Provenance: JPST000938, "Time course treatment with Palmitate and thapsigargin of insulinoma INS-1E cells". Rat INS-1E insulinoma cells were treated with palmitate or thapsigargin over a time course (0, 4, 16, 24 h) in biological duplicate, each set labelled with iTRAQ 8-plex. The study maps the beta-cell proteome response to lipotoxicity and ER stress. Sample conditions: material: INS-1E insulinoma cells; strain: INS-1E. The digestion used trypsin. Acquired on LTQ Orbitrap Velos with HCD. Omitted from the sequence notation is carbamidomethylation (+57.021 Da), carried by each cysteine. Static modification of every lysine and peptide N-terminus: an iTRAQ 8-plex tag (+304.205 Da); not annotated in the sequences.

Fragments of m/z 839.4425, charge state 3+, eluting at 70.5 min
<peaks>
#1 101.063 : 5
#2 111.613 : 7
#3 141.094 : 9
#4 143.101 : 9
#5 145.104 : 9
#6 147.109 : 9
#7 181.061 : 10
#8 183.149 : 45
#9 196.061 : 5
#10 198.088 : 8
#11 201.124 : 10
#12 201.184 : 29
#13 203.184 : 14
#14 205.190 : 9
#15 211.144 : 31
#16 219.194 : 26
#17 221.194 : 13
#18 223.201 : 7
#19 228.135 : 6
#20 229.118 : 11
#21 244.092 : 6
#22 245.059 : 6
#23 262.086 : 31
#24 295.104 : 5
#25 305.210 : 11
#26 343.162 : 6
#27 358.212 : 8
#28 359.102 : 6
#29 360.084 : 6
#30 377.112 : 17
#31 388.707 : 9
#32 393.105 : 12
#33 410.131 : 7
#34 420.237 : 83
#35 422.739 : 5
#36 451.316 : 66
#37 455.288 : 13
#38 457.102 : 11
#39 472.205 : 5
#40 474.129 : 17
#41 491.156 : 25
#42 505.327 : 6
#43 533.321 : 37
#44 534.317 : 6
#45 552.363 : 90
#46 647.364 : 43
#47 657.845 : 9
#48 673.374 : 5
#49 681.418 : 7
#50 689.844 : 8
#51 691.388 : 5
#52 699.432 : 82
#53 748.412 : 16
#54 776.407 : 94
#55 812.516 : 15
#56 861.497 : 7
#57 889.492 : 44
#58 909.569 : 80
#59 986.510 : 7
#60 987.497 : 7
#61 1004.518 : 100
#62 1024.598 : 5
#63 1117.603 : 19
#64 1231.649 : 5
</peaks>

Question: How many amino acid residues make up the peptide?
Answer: Number of residues: 16.

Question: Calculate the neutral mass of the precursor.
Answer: 2515.306 Da, from (m/z − 1.00728) × 3.

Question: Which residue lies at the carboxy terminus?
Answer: Lysine, K.

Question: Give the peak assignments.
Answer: 183.15 = int(PL-CO), 201.12 = int(ID-CO), 211.14 = int(PL), 228.14 = int(IN), 229.12 = int(ID), 244.09 = int(NE), 262.09 = int(NM[Oxidation]), 305.21 = intact tag, 343.16 = int(DIN), 358.21 = int(PLF), 377.11 = int(M[Oxidation]ND), 420.24 = b1, 451.32 = y1, 455.29 = y5++, 472.21 = int(NEID), 491.16 = int(NM[Oxidation]ND), 505.33 = a2, 533.32 = b2, 534.32 = b2 isotope, 552.36 = y2, 647.36 = b3, 681.42 = y3-H2O, 699.43 = y3, 748.41 = a4, 776.41 = b4, 812.52 = y4, 861.50 = a5, 889.49 = b5, 909.57 = y5, 986.51 = b6-H2O, 987.50 = b6-NH3, 1004.52 = b6, 1024.60 = y6, 1117.60 = b7, 1231.65 = b8

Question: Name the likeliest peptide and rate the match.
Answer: {"DINEIDINM[Oxidation]NDPLFTK": "secure"}

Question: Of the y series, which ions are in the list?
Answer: y1, y2, y3, y4, y5 and y6.